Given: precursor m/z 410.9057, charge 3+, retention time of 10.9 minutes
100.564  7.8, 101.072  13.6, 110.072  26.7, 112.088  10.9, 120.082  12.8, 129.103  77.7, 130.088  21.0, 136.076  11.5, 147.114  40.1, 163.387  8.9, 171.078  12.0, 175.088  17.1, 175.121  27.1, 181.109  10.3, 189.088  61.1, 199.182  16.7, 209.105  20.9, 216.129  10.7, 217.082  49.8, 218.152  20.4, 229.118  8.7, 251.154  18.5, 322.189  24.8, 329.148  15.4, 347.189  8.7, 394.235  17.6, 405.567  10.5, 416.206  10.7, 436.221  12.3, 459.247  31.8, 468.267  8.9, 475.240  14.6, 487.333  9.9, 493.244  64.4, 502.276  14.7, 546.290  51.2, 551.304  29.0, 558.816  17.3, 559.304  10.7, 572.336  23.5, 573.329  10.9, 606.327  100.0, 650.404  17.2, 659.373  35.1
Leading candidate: AHIHLLAQEAK
Estimated probability: 99%
Calculated mass: 1229.6881 Da
Mass error: +5.9 ppm
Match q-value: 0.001
Protein: Phosphate propanoyltransferase (DEACI_1946, A0A8S0WGY3)
Ion assignments:
101.072 → imm Q
110.072 → imm H
129.103 → y1-H2O
130.088 → y1-NH3
147.114 → y1
181.109 → a2
209.105 → b2
218.152 → y2
322.189 → b3
329.148 → internal-AQE
347.189 → y3
459.247 → b4
546.290 → y5
572.336 → b5
659.373 → y6

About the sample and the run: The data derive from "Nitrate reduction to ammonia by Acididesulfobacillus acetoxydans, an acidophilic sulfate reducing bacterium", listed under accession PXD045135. Species sampled: Acididesulfobacillus acetoxydans. The sample: strain: DSM 29876; material: cells; medium: anoxic basal medium with glycerol and yeast extract; time: mid-exponential phase; treatment: nitrate as electron acceptor (20 mM nitrate). The digest was prepared with trypsin. Fragmentation was carried out by HCD, with Orbitrap Exploris 480 as the instrument.